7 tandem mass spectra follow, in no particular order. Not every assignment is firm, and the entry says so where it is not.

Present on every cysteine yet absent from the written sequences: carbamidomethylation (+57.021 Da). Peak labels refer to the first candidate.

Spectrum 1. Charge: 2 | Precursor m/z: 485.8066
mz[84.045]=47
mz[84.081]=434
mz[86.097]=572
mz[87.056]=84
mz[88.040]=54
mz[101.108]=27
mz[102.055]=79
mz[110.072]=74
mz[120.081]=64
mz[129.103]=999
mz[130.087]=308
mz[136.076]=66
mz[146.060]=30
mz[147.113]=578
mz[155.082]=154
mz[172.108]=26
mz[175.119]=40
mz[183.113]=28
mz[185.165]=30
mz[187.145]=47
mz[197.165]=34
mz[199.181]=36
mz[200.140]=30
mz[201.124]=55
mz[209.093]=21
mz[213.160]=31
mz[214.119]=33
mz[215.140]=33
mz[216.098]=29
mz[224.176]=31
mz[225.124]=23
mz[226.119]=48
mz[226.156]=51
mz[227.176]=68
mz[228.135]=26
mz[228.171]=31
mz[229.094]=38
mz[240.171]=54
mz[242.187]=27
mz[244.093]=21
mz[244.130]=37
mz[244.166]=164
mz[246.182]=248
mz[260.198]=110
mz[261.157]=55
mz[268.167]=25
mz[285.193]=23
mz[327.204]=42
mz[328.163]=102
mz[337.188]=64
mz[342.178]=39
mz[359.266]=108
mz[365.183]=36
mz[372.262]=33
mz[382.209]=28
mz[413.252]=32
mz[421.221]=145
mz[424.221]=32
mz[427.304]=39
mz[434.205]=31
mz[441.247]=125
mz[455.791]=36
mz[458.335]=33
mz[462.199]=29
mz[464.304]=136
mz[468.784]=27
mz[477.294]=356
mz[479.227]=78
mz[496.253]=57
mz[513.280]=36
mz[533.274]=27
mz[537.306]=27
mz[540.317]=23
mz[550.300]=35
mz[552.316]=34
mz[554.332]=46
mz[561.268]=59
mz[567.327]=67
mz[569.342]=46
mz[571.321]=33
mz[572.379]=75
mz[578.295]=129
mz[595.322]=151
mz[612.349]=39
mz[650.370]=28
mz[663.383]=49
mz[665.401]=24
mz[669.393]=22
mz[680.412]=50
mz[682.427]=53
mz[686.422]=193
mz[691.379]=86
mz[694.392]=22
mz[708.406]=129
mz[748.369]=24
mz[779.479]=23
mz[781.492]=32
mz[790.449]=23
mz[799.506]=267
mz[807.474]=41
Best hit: none found

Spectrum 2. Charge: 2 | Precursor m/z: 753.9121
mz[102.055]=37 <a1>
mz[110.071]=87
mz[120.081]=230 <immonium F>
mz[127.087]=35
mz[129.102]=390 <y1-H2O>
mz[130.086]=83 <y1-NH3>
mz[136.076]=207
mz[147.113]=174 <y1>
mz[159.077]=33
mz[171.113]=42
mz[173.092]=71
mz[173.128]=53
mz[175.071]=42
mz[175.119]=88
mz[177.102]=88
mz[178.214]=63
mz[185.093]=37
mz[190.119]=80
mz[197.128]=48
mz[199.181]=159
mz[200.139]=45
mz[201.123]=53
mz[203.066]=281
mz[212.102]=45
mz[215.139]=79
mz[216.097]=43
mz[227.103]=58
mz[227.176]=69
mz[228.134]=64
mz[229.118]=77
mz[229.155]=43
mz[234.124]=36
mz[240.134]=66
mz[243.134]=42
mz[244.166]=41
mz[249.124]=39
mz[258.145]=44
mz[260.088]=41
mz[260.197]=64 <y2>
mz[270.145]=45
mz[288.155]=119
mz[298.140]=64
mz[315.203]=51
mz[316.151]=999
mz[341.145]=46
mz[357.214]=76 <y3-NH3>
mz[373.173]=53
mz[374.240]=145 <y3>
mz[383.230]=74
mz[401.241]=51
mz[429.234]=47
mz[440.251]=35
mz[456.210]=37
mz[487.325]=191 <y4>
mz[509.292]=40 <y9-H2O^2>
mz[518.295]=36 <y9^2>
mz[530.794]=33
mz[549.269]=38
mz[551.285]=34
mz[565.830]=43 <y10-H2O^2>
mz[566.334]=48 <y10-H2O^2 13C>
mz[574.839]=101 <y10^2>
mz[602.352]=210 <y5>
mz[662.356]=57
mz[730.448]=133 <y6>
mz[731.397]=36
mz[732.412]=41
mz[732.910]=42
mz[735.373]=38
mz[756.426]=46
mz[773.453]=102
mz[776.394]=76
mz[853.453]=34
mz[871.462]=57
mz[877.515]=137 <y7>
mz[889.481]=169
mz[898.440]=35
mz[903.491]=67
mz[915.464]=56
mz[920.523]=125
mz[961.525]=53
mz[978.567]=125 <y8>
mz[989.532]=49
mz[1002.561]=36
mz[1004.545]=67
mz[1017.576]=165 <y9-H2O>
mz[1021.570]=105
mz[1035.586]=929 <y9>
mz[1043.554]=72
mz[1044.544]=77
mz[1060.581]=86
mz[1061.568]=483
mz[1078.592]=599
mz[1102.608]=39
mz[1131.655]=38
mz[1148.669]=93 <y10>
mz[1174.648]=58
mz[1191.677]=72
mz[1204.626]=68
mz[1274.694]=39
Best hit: (+42.01)-SDLIGTFKDLNIK via the M+1 peak
Est. probability: 90%

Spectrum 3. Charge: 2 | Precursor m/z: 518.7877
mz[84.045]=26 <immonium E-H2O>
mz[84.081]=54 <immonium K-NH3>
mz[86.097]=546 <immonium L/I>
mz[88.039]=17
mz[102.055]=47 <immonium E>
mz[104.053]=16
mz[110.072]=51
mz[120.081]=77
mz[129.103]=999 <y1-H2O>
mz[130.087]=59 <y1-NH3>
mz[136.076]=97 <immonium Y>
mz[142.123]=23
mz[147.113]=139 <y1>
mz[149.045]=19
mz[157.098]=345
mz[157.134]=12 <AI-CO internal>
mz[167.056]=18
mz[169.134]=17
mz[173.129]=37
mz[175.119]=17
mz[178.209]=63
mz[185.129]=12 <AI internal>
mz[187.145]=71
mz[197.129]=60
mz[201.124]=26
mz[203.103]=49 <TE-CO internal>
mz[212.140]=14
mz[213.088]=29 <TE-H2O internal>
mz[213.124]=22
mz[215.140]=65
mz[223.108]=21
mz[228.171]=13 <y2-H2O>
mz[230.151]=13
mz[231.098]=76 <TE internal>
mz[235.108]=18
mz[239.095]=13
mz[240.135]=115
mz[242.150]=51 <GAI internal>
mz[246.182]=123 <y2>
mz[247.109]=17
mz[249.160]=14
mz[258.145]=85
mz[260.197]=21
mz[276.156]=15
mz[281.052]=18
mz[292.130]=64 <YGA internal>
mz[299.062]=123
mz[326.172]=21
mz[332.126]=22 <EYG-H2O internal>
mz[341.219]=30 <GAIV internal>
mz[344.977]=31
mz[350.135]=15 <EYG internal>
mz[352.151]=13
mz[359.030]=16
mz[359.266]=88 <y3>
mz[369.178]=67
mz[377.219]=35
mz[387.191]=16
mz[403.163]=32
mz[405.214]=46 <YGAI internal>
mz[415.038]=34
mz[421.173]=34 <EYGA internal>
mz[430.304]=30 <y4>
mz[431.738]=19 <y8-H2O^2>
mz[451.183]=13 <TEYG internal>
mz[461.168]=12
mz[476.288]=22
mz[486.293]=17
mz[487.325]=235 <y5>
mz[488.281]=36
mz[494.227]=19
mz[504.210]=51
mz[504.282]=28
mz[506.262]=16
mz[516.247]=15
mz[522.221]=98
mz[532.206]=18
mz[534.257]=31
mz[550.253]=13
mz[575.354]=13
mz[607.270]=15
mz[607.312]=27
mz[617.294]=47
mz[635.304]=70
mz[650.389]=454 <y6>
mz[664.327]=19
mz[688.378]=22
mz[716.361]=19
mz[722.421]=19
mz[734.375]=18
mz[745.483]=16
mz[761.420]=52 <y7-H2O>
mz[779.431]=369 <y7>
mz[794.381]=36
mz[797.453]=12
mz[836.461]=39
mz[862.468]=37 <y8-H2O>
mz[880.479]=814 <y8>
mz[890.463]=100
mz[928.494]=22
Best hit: (+42.01)-ITEYGAIVK via the M+1 peak
Est. probability: 90%

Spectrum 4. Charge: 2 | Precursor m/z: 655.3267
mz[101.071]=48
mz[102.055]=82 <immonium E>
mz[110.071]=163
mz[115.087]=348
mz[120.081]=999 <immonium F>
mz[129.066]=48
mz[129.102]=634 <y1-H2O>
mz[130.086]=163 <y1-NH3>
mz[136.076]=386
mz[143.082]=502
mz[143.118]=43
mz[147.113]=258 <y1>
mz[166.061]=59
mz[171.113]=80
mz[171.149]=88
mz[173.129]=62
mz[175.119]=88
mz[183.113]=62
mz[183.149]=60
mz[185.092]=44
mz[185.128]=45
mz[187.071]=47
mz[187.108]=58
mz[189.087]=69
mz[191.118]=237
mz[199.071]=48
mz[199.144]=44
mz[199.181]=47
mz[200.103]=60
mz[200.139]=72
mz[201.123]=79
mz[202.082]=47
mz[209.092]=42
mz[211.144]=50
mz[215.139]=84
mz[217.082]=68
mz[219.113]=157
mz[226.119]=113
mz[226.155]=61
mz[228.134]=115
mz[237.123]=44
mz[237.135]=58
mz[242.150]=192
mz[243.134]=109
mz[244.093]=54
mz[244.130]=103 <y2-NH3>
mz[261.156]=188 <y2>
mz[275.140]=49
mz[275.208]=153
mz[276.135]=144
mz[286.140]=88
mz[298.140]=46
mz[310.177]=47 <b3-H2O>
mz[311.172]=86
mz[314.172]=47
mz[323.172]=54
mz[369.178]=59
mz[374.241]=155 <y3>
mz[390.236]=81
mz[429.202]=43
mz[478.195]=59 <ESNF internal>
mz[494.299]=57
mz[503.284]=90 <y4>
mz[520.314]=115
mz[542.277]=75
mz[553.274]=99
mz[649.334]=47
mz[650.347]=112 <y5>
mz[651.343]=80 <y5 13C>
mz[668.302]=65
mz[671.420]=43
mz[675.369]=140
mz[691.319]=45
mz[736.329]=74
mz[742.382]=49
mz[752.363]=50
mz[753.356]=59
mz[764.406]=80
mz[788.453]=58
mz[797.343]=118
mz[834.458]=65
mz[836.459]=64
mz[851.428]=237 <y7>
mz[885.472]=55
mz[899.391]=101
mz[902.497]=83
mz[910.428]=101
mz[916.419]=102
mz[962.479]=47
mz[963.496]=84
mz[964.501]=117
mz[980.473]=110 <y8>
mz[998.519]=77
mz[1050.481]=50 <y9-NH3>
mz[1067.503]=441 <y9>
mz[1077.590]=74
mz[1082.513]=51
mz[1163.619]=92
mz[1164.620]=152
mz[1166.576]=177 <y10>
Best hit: (+42.01)-VVSESNFEINK via the M+2 peak
Est. probability: 90%

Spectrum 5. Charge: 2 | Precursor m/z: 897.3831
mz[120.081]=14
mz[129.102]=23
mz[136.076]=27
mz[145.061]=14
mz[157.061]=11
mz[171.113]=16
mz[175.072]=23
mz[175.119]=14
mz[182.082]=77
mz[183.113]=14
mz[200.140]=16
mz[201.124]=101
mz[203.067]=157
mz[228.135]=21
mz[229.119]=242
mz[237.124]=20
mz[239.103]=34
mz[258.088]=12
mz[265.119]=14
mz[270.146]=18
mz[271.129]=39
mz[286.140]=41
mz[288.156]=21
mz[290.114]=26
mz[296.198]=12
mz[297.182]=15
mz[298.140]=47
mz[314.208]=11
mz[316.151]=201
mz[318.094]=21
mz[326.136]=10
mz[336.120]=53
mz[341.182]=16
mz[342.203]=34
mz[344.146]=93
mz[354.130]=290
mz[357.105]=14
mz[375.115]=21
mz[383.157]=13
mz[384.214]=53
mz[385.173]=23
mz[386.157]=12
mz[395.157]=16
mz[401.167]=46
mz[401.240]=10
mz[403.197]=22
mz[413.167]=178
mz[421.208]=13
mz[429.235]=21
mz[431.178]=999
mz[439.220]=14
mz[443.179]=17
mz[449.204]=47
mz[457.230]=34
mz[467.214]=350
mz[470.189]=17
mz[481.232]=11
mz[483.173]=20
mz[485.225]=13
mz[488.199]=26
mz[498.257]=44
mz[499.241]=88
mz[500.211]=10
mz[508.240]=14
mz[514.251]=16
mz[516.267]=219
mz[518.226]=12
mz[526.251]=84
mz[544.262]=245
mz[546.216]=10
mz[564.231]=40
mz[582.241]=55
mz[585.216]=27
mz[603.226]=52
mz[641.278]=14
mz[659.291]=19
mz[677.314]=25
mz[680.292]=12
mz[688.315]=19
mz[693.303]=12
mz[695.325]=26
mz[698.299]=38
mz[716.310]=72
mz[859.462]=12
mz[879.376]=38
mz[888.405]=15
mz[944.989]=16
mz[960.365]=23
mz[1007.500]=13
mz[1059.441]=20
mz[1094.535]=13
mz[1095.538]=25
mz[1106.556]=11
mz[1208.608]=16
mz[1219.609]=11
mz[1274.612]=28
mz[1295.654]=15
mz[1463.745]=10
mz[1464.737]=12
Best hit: not identified

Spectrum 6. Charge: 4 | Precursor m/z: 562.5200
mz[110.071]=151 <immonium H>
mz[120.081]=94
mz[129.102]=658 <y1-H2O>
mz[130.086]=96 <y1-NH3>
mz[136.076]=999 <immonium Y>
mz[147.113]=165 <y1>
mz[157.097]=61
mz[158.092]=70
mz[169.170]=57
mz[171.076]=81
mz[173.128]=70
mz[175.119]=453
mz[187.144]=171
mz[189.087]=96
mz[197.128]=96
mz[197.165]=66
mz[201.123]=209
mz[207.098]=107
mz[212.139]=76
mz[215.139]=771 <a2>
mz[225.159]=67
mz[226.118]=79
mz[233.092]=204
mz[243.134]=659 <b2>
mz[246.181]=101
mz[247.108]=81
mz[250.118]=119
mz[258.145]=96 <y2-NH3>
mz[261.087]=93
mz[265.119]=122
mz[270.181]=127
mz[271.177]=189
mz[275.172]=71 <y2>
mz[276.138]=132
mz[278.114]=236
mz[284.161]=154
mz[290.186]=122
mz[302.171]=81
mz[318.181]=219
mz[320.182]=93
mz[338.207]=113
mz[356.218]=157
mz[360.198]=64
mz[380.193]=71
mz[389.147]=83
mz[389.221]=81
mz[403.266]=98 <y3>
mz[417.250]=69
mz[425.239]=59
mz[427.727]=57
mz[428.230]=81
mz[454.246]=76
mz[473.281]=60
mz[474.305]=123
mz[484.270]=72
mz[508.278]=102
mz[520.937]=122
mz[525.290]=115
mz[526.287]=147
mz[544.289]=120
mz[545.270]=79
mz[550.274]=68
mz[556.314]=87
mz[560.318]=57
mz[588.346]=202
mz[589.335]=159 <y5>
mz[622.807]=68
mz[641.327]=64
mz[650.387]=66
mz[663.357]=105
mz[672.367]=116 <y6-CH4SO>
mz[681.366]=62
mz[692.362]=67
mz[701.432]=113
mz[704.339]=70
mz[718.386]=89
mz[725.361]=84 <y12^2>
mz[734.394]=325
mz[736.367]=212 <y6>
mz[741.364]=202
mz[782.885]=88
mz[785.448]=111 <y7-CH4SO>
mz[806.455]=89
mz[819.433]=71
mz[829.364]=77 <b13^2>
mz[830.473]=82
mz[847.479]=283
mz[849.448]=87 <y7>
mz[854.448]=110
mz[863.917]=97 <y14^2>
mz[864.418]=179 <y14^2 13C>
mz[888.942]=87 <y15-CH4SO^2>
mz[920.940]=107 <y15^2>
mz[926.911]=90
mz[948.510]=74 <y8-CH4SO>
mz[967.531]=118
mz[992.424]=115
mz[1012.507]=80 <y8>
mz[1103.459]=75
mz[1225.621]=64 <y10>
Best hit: LEYNYNSHNVYIM(+15.99)ADKQK via the M+1 peak
Est. probability: 90%

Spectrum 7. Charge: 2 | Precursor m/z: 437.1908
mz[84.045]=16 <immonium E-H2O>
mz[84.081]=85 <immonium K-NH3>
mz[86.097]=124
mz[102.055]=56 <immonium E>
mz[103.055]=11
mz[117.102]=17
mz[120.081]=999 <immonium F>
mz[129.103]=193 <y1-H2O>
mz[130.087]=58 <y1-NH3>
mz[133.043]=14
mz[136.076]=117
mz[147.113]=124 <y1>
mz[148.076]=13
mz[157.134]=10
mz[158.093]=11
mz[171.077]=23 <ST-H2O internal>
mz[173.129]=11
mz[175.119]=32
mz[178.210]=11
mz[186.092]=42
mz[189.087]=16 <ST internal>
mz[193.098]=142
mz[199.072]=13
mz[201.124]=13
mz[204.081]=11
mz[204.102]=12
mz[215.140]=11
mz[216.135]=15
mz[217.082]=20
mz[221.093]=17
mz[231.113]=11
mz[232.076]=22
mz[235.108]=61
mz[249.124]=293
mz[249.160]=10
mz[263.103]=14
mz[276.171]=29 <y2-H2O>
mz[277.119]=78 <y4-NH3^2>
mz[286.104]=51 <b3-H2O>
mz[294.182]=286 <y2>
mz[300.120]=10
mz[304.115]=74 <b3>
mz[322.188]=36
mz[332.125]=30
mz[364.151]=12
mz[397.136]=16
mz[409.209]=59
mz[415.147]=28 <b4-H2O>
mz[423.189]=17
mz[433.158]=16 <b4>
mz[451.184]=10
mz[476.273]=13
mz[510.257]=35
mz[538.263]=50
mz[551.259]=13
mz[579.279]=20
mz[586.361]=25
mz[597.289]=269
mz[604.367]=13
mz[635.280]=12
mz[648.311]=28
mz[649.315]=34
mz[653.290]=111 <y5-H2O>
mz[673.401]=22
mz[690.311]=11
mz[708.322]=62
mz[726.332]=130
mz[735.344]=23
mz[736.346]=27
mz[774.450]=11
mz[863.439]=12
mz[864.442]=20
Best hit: N(+0.98)STEM(+15.99)FK
Est. probability: 90%

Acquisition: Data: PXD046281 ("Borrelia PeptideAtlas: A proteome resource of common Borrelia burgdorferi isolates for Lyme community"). Taxonomy: Borreliella burgdorferi.